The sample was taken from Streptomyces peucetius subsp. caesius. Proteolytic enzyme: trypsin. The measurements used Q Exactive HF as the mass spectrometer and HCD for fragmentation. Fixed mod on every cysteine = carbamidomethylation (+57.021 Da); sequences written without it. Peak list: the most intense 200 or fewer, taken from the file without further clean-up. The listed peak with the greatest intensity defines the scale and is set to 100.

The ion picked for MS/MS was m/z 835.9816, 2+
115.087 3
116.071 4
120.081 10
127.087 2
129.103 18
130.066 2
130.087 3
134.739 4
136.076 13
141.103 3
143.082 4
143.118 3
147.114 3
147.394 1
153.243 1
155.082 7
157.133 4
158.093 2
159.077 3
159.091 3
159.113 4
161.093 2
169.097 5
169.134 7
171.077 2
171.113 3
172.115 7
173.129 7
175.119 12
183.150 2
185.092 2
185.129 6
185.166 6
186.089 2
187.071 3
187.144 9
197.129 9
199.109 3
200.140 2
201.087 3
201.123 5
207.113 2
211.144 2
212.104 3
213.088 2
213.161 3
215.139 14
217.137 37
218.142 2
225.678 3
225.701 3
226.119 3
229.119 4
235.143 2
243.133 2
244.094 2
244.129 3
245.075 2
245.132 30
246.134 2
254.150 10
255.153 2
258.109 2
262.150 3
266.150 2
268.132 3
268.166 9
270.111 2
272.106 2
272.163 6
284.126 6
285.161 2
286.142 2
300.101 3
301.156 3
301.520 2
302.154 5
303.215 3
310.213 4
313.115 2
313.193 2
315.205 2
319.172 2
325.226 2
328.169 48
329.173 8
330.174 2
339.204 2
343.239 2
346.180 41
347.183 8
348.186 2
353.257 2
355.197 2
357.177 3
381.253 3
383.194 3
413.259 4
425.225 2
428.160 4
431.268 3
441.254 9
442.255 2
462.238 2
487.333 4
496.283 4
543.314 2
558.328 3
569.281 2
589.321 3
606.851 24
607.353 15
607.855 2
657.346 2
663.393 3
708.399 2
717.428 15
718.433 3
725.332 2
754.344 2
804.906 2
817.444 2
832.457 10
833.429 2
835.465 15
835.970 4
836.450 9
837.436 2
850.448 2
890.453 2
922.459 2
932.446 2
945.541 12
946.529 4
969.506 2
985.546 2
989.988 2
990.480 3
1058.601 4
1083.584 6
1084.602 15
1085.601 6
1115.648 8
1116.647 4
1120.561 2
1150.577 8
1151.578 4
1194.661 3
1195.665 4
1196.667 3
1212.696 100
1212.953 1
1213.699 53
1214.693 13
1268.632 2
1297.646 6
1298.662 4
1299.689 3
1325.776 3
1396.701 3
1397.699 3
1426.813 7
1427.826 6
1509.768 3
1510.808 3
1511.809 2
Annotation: 127.087 -> int. PG-28, 129.103 -> y(1)-18, 130.087 -> y(1)-17, 143.118 -> int. GL-28, 147.114 -> y(1), 155.082 -> int. PG, 157.133 -> int. AI-28, 171.113 -> int. GL, 183.150 -> int. LP-28, 185.129 -> int. AI, 187.144 -> int. IT-28, 197.129 -> int. IT-18, 201.087 -> int. EA, 201.123 -> int. LD-28, 211.144 -> int. LP, 215.139 -> int. IT, 217.137 -> a(2), 218.142 -> a(2) iso1, 229.119 -> int. LD, 245.132 -> b(2), 246.134 -> b(2) iso1, 268.166 -> int. LPG, 303.215 -> y(2), 328.169 -> b(3)-18, 329.173 -> b(3)-18 iso1, 330.174 -> b(3)-18 iso2, 346.180 -> b(3), 347.183 -> b(3) iso1, 348.186 -> b(3) iso2, 441.254 -> b(4)-18, 442.255 -> b(4)-18 iso1, 487.333 -> y(4), 558.328 -> y(10)^2+, 606.851 -> y(11)^2+, 607.353 -> y(11)^2+ iso1, 607.855 -> y(11)^2+ iso2, 663.393 -> y(12)^2+, 708.399 -> b(7)-18, 717.428 -> y(6), 718.433 -> y(6) iso1, 832.457 -> y(7), 945.541 -> y(8), 1058.601 -> y(9), 1115.648 -> y(10), 1116.647 -> y(10) iso1, 1194.661 -> y(11)-18, 1195.665 -> y(11)-17, 1196.667 -> y(11)-17 iso1, 1212.696 -> y(11), 1213.699 -> y(11) iso1, 1214.693 -> y(11) iso2, 1325.776 -> y(12), 1426.813 -> y(13), 1427.826 -> y(13) iso1
Ranked matches:
  MITLPGLLDTEAIRK (prob. 0.99)
Mods: none; Calculated monoisotopic mass: 1669.9437 Da; Precursor mass error: +3.0 ppm; Matched intensity: 60%; Bonds covered: 11 of 14; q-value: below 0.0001